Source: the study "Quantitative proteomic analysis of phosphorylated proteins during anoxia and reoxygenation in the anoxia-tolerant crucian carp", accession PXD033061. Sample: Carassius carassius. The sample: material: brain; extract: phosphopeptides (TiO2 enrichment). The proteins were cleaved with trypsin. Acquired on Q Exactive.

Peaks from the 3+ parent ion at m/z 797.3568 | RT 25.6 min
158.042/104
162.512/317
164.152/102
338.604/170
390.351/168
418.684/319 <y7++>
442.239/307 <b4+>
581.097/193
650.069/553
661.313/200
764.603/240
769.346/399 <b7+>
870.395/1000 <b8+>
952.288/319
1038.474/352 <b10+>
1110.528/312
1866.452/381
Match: RADVPDDTPAATESQETDQTDK
Estimated probability: 60%
Neutral mass: 2389.049 Da